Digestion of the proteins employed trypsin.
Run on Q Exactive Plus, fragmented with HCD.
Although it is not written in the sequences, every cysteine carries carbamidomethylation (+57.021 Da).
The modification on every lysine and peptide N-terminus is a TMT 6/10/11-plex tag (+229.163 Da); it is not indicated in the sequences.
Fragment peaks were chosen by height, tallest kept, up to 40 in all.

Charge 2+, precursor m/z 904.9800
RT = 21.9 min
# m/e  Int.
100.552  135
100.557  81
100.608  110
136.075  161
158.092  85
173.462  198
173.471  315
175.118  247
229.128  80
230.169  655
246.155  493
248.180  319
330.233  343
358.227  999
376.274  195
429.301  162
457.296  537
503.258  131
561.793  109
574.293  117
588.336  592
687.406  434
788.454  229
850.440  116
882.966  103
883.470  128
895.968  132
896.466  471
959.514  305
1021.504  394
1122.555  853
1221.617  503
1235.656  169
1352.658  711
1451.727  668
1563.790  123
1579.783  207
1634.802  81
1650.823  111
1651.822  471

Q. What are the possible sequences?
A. QVMVTGNYLAGAEAR
Confidence in the match: confident
Alternative assignments: none found

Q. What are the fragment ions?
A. {"358.227": "b1", "1122.555": "y11", "1352.658": "y13", "1451.727": "y14", "230.169": "whole tag", "588.336": "b3", "457.296": "b2", "1221.617": "y12", "246.155": "y2", "896.466": "precursor-17^2", "687.406": "b4", "1021.504": "y10", "330.233": "a1", "959.514": "b7", "175.118": "y1", "788.454": "b5", "1235.656": "b9", "429.301": "a2", "136.075": "immonium Y", "895.968": "precursor-18^2", "503.258": "y5", "1563.790": "b13", "574.293": "y6", "850.440": "y8", "158.092": "y1-17", "229.128": "y2-17"}

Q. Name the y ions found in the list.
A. y1, y2, y5, y6, y8, y10, y11, y12, y13 and y14.

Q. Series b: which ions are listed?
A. b1, b2, b3, b4, b5, b7, b9 and b13.

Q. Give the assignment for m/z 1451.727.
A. The signal at m/z 1451.727 corresponds to y14, namely the last 14 residues (VMVTGNYLAGAEAR), charge 1+.

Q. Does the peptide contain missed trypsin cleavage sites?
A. No.